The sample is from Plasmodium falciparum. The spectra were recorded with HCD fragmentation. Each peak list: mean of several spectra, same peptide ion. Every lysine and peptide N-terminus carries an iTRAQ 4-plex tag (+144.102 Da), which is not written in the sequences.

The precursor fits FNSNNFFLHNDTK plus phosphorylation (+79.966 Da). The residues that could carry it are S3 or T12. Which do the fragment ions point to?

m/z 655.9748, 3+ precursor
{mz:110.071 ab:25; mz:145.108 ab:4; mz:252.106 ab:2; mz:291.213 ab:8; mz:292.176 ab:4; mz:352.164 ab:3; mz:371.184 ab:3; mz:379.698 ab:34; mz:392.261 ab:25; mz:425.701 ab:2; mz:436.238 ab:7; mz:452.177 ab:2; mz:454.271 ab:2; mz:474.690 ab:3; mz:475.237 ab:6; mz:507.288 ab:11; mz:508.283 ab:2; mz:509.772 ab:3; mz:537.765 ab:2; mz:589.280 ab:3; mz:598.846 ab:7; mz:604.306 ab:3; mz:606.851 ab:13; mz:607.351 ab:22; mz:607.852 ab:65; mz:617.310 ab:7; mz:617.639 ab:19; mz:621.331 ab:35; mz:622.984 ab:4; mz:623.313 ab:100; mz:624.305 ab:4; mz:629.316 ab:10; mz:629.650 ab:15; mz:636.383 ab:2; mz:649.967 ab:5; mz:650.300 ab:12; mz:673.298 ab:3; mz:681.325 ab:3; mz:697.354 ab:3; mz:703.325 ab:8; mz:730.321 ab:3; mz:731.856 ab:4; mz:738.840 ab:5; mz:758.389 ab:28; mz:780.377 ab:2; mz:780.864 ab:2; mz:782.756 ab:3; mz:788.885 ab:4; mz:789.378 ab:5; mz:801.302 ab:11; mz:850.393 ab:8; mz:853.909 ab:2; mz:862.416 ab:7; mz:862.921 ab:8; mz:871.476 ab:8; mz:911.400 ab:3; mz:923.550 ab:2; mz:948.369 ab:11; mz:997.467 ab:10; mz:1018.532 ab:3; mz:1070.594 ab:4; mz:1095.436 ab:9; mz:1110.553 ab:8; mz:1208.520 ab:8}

The modification lies on S3, hence FNS[+79.9663]NNFFLHNDTK. Agreement with y(5)²⁺ at 379.698, y(4) at 621.331 and y(5) at 758.389 is found for S3 but not for T12.

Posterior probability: 99%
Assigned peaks: 623.313: parent-H3PO4³⁺; 621.331: y(4); 379.698: y(5)²⁺; 758.389: y(5); 110.071: imm(H); 392.261: y(2); 650.300: parent-NH3³⁺; 801.302: b(5); 507.288: y(3); 948.369: b(6); 997.467: b(7)-H3PO4; 1095.436: b(7); 850.393: b(6)-H3PO4; 703.325: b(5)-H3PO4; 1110.553: b(8)-H3PO4; 291.213: y(1); 1208.520: b(8); 871.476: y(6); 436.238: y(6)²⁺; 475.237: b(3)-H3PO4; 738.840: b(11)-H3PO4²⁺; 789.378: y(12)-H3PO4²⁺ 13C; 649.967: parent-H2O³⁺; 292.176: b(1); 624.305: b(9)-H3PO4²⁺; 788.885: y(12)-H3PO4²⁺; 145.108: intact tag; 731.856: y(11)-H3PO4²⁺; 697.354: y(10)²⁺; 673.298: b(9)²⁺; 604.306: y(4)-NH3; 589.280: b(4)-H3PO4; 730.321: b(10)²⁺; 509.772: y(7)²⁺; 1018.532: y(7); 681.325: b(10)-H3PO4²⁺; 371.184: y(5)-NH3²⁺; 252.106: int(HN); 508.283: y(3) 13C